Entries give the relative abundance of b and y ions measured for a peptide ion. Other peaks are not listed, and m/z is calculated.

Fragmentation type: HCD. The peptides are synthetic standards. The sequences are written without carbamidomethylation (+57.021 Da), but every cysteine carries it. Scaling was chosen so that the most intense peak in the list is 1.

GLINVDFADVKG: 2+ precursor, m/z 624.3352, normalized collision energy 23
964.473, 1.00 = y9+
751.362, 0.88 = y7+
539.282, 0.76 = y10++
284.197, 0.41 = b3+
850.430, 0.38 = y8+
204.134, 0.33 = y2+
497.308, 0.30 = b5+
171.113, 0.24 = b2+
1077.557, 0.20 = y10+
303.203, 0.18 = y3+
398.240, 0.18 = b4+
636.335, 0.18 = y6+
418.230, 0.14 = y4+
489.267, 0.12 = y5+
1044.536, 0.10 = b10+
482.740, 0.05 = y9++
595.824, 0.05 = y11++
612.335, 0.05 = b6+
945.468, 0.05 = b9+
830.441, 0.04 = b8+
759.404, 0.03 = b7+
586.819, 0.02 = b11++

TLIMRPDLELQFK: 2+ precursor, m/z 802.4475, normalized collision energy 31
1069.571, 1.00 = b9+
1310.714, 0.80 = b11+
294.181, 0.75 = y2+
1182.655, 0.64 = b10+
215.139, 0.47 = b2+
827.444, 0.41 = b7+
147.113, 0.36 = y1+
1457.782, 0.17 = b12+
615.365, 0.16 = b5+
940.528, 0.15 = b8+
777.451, 0.13 = y6+
1276.672, 0.13 = y10+
422.240, 0.12 = y3+
535.324, 0.11 = y4+
328.223, 0.10 = b3+
989.530, 0.09 = y8+

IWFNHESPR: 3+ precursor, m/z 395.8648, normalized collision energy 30
313.156, 1.00 = y5++
443.712, 0.93 = y7++
359.204, 0.80 = y3+
488.246, 0.80 = y4+
536.752, 0.80 = y8++
625.305, 0.69 = y5+
739.348, 0.69 = y6+
175.119, 0.58 = y1+
272.172, 0.58 = y2+
370.178, 0.58 = y6++
886.417, 0.30 = y7+
300.171, 0.12 = b2+

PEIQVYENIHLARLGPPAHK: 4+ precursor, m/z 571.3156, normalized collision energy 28
567.314, 1.00 = b5+
227.103, 0.67 = b2+
598.854, 0.47 = y11++
858.471, 0.40 = y15++
908.005, 0.40 = y16++
147.113, 0.27 = y1+
776.939, 0.27 = y14++
686.053, 0.23 = y18+++
643.351, 0.20 = b17+++
468.245, 0.17 = b4+
530.325, 0.17 = y10++
572.650, 0.17 = y15+++
605.672, 0.17 = y16+++
606.336, 0.17 = y6+
712.418, 0.17 = y13++
340.187, 0.13 = b3+
648.359, 0.10 = y17+++
667.030, 0.10 = b18+++
964.523, 0.10 = b17++
399.572, 0.07 = y11+++
655.396, 0.07 = y12++
712.716, 0.07 = b19+++
730.377, 0.07 = b6+
473.783, 0.03 = y9++
549.314, 0.03 = y5+
972.034, 0.03 = y17++
1000.042, 0.03 = b18++

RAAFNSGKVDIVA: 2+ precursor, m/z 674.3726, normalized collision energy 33
523.773, 1.00 = b10++
466.259, 0.31 = b9++
580.315, 0.31 = b11++
704.347, 0.22 = b7+
832.442, 0.16 = b8+
1046.538, 0.13 = b10+
629.849, 0.12 = b12++
560.294, 0.10 = b5+
931.511, 0.10 = b9+
647.326, 0.09 = b6+
189.123, 0.06 = y2+
446.251, 0.05 = b4+
416.725, 0.04 = b8++
299.183, 0.03 = b3+
516.303, 0.02 = y5+
1159.622, 0.02 = b11+

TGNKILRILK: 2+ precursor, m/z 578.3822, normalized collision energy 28
505.329, 1.00 = b9++
755.550, 0.98 = y6+
147.113, 0.87 = y1+
642.466, 0.76 = y5+
499.348, 0.48 = y8++
1009.652, 0.42 = b9+
448.787, 0.34 = b8++
260.197, 0.33 = y2+
527.858, 0.33 = y9++
401.214, 0.27 = b4+
883.645, 0.24 = y7+
529.382, 0.23 = y4+
896.568, 0.22 = b8+
273.119, 0.20 = b3+
392.245, 0.18 = b7++
442.326, 0.18 = y7++
159.076, 0.14 = b2+
627.382, 0.12 = b6+
373.281, 0.08 = y3+
783.484, 0.07 = b7+
997.688, 0.05 = y8+

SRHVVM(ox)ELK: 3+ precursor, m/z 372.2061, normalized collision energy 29
381.199, 1.00 = b3+
480.268, 0.50 = b4+
363.689, 0.41 = b6++
260.197, 0.32 = y2+
147.113, 0.26 = y1+
244.140, 0.26 = b2+
290.172, 0.21 = b5++
579.336, 0.21 = b5+
191.103, 0.16 = b3++
240.638, 0.16 = b4++
536.275, 0.16 = y4+
428.211, 0.14 = b7++
635.343, 0.13 = y5+
855.414, 0.06 = b7+
389.239, 0.05 = y3+
726.372, 0.04 = b6+

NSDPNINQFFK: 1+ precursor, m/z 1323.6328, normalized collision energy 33
1007.531, 1.00 = y8+
683.351, 0.47 = y5+
641.289, 0.25 = b6+
569.308, 0.16 = y4+
796.435, 0.15 = y6+
441.250, 0.10 = y3+
528.205, 0.10 = b5+
883.390, 0.10 = b8+
755.332, 0.09 = b7+
294.181, 0.08 = y2+
1030.459, 0.07 = b9+
317.109, 0.06 = b3+
202.082, 0.05 = b2+
910.478, 0.05 = y7+
414.162, 0.04 = b4+
1122.558, 0.04 = y9+
1177.527, 0.03 = b10+
1209.590, 0.02 = y10+

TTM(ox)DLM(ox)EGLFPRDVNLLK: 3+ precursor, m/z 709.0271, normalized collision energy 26
961.989, 1.00 = y16++
888.472, 0.73 = y15++
774.416, 0.45 = y13++
203.103, 0.32 = b2+
830.958, 0.25 = y14++
700.898, 0.20 = y12++
636.377, 0.18 = y11++
551.324, 0.15 = y9++
147.113, 0.10 = y1+
477.790, 0.10 = y8++
465.165, 0.08 = b4+
260.197, 0.05 = y2+
578.249, 0.05 = b5+
350.138, 0.02 = b3+
933.442, 0.02 = b16++
1012.513, 0.02 = y17++

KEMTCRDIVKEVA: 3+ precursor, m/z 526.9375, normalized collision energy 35
567.276, 1.00 = b9++
189.123, 0.58 = y2+
695.844, 0.50 = b11++
631.323, 0.42 = b10++
725.855, 0.42 = y12++
1133.544, 0.42 = b9+
661.334, 0.38 = y11++
461.199, 0.35 = b7++
517.742, 0.31 = b8++
258.145, 0.23 = b2+
446.261, 0.19 = y4+
745.379, 0.12 = b12++
1034.476, 0.12 = b8+
389.185, 0.08 = b3+
595.814, 0.08 = y10++
921.392, 0.04 = b7+

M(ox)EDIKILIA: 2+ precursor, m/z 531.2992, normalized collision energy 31
859.459, 1.00 = b7+
746.375, 0.83 = b6+
203.139, 0.69 = y2+
392.112, 0.37 = b3+
505.196, 0.36 = b4+
277.085, 0.26 = b2+
430.233, 0.15 = b7++
557.402, 0.15 = y5+
633.291, 0.13 = b5+
785.513, 0.13 = y7+
373.691, 0.12 = b6++
670.486, 0.08 = y6+
316.223, 0.06 = y3+
972.543, 0.05 = b8+
486.775, 0.04 = b8++
914.556, 0.04 = y8+

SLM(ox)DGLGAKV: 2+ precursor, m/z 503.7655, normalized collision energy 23
806.408, 1.00 = y8+
201.123, 0.35 = b2+
403.707, 0.34 = y8++
659.372, 0.32 = y7+
374.240, 0.17 = y4+
246.181, 0.15 = y2+
761.350, 0.13 = b8+
460.250, 0.12 = y9++
544.345, 0.12 = y6+
633.291, 0.08 = b6+
348.159, 0.05 = b3+
445.226, 0.05 = b9++
463.186, 0.05 = b4+
118.086, 0.04 = y1+
487.324, 0.04 = y5+
317.218, 0.03 = y3+
520.207, 0.03 = b5+
690.313, 0.03 = b7+
889.445, 0.03 = b9+

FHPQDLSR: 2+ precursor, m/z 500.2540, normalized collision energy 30
715.373, 1.00 = y6+
285.135, 0.56 = b2+
358.190, 0.07 = y6++
426.720, 0.07 = y7++
375.235, 0.06 = y3+
618.321, 0.03 = y5+
175.119, 0.02 = y1+
490.262, 0.02 = y4+

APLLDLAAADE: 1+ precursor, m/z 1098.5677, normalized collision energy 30
510.292, 1.00 = b5+
623.376, 0.69 = b6+
694.413, 0.69 = b7+
282.181, 0.50 = b3+
765.451, 0.35 = b8+
395.265, 0.23 = b4+
169.097, 0.21 = b2+
836.488, 0.08 = b9+
951.515, 0.07 = b10+
263.087, 0.06 = y2+
405.162, 0.06 = y4+
334.124, 0.04 = y3+
589.283, 0.04 = y6+
476.199, 0.03 = y5+
1027.531, 0.02 = y10+